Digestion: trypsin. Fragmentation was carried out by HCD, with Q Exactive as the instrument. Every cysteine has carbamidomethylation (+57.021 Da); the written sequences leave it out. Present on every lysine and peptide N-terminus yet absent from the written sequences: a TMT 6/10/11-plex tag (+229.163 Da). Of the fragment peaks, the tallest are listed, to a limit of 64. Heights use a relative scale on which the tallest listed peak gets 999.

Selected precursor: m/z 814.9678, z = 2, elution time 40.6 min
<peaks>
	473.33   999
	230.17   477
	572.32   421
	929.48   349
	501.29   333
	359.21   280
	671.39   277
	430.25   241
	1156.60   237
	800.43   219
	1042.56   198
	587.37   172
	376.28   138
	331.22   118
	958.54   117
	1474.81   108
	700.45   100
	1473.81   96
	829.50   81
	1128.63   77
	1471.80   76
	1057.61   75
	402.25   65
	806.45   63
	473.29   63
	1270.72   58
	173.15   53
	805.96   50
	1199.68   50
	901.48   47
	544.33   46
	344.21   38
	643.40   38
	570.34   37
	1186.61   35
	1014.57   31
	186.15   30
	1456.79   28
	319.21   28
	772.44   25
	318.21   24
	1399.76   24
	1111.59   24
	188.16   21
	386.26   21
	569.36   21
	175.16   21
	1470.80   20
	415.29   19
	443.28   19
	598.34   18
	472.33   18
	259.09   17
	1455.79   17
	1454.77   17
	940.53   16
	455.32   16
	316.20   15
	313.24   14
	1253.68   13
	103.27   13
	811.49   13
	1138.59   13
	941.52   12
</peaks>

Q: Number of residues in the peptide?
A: Residue count: 11.

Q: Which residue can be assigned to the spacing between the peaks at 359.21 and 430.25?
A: Here the gap is 71.04, a match for alanine (A) with its residue mass of 71.04.

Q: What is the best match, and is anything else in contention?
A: EAAAVEELNPK 99%

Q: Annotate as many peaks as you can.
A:
cleaved tag: 230.17
internal-EE: 259.09
a1: 331.22
b1: 359.21
y1: 376.28
a2: 402.25
b2: 430.25
y2-H2O: 455.32
a3: 473.29
y2: 473.33
b3: 501.29
a4: 544.33
y3-H2O: 569.36
y3-NH3: 570.34
b4: 572.32
y3: 587.37
a5: 643.40
b5: 671.39
y4: 700.45
a6: 772.44
b6: 800.43
parent-H2O²⁺: 805.96
parent-NH3²⁺: 806.45
y5-H2O: 811.49
y5: 829.50
a7: 901.48
b7: 929.48
y6-H2O: 940.53
y6-NH3: 941.52
y6: 958.54
a8: 1014.57
b8: 1042.56
y7: 1057.61
b9-H2O: 1138.59
b9: 1156.60
y9: 1199.68
y10: 1270.72

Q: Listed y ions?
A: y1, y2, y3, y4, y5, y6, y7, y9 and y10.

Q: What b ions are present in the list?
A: b1, b2, b3, b4, b5, b6, b7, b8 and b9.

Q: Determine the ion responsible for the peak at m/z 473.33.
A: m/z 473.33 is y2: the last 2 residues (PK), charge 1+.